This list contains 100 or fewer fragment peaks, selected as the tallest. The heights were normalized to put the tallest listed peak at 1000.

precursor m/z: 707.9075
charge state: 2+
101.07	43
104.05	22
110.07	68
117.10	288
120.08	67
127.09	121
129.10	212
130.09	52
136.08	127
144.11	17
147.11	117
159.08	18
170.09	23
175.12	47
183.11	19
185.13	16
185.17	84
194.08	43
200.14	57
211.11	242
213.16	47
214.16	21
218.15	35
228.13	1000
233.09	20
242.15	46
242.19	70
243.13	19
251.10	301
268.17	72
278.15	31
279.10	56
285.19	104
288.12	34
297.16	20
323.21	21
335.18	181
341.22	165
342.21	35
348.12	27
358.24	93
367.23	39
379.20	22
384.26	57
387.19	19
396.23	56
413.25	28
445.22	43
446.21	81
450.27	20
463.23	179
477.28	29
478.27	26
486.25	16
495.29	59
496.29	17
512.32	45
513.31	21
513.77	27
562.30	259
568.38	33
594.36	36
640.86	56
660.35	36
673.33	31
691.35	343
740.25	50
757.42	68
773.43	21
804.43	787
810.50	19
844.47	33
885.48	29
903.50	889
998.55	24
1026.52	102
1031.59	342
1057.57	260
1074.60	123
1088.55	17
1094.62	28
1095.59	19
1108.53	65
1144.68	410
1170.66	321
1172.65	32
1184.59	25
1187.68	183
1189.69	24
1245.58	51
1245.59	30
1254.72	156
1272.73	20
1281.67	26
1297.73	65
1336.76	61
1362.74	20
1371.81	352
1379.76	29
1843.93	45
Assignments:
ion	m/z
b2	228.13
y8	903.50
y7	804.43
y6	691.35
y10-NH3	1170.66
y9-NH3	1057.57
y5	562.30
b2-NH3	211.11
y1-H2O	129.10
y10	1187.68
y3	335.18
y4	463.23
b3	341.22
y9	1074.60
y1	147.11
LK[Carbamyl] internal	285.19
VL-CO internal	185.17
y4-NH3	446.21
y11-H2O	1297.73
b4-NH3	495.29
a2	200.14
LK[Carbamyl]V internal	384.26
y1-NH3	130.09
VL internal	213.16
QL internal	242.15
b4	512.32
immonium Q	101.07
y4-H2O	445.22
b5-NH3	594.36
y6-H2O	673.33
y2	278.15
y8-H2O	885.48
QLK[Carbamyl] internal	413.25
immonium M	104.05
b3-H2O	323.21
QL-CO internal	214.16
LE internal	243.13
Candidate peptides:
* VQLK[Carbamyl]VLEVQGMK | high
Modified residues: carbamylation on K4
Chemical formula: C62H111N17O18S
Calculated monoisotopic mass: 1413.8014 Da
Intensity explained: 60%
Measured neutral mass: 1413.800 Da
Order not fixed by the main ion series: V1-Q2

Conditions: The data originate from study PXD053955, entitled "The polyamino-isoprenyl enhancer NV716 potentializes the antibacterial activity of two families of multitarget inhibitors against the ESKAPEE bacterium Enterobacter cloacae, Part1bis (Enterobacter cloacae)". Sample species: Enterobacter cloacae. Experimental condition: strain: ATCC 23355; material: cell lysate; extract: streptavidin enrichment of click-labelled proteins. Digestion enzyme: trypsin. Note that the instrument was Q Exactive Plus. Where isotope peaks gave a fragment's charge, it was converted to its singly charged m/z.